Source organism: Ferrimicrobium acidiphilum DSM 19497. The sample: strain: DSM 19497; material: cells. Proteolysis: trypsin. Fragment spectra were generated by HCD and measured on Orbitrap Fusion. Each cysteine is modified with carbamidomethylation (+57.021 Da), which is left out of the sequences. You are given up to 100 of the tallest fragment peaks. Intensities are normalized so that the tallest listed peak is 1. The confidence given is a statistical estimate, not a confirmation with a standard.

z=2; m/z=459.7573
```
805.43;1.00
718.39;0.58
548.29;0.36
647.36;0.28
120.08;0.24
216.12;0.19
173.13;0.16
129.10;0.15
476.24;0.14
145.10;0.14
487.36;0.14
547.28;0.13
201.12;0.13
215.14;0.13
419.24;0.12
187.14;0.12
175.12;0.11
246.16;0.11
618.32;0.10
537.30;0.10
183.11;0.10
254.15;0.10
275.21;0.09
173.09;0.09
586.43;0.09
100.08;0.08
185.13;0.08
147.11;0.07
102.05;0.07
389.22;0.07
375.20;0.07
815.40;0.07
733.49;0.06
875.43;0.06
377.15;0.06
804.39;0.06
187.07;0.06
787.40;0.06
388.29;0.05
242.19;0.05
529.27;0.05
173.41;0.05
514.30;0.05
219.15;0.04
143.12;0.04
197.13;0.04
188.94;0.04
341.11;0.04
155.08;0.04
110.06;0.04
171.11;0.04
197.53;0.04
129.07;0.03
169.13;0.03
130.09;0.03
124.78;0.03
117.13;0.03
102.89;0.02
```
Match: ISAVEMLR, firm, 99%
Modified residues: none | Elemental formula: C39H71N11O12S | Mass error: -0.4 ppm | Intensity explained: 47% | Source protein: Salicylate biosynthesis isochorismate synthase (pchA, A0A0D8FUA3) | Protein positions: 303-310 | Species: Ferrimicrobium acidiphilum | Measured neutral mass: 917.500 Da
Fragment assignments:
ion	m/z
y7	805.43
y6	718.39
y4	548.29
y5	647.36
a2	173.13
b2	201.12
y3	419.24
y1	175.12
b2-H2O	183.11
b3-H2O	254.15
Imm-E	102.05
internal AV-CO	143.12
internal AV	171.11